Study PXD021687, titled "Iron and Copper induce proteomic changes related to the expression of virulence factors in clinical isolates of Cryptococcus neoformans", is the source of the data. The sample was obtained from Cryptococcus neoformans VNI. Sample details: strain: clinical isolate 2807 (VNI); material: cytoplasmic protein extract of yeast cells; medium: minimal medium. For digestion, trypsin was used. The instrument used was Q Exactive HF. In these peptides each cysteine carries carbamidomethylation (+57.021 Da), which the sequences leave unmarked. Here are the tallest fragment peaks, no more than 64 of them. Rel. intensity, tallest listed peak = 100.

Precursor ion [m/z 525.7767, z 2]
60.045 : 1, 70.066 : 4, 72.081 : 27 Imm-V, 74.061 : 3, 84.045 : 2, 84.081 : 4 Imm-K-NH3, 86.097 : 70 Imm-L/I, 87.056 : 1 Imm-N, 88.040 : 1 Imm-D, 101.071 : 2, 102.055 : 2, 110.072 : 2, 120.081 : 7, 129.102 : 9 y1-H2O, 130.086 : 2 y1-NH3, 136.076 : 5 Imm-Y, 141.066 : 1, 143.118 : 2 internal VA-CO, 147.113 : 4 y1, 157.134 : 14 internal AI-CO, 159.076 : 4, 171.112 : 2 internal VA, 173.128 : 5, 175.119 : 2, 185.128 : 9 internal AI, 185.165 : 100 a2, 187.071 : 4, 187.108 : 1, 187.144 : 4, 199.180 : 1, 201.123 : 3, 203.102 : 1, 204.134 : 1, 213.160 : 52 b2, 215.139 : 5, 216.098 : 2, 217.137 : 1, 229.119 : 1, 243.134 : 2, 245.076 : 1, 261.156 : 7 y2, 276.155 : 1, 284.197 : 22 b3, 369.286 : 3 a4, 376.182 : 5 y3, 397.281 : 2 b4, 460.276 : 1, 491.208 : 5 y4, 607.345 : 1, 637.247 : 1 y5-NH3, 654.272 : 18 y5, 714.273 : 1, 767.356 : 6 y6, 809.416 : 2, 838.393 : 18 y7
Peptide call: LVAIYDDNK
P(correct): 99%
Modifications: none | Molecular formula: C47H75N11O16 | Intensity explained: 85% | Backbone bonds with an ion: 7 of 8 | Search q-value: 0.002 | Protein match: Transketolase (CNAG_07445, J9VL23) | Position in protein: 182-190 | Taxon: Cryptococcus neoformans | Neutral mass: 1049.539 Da | Specificity: one end was not made by the enzyme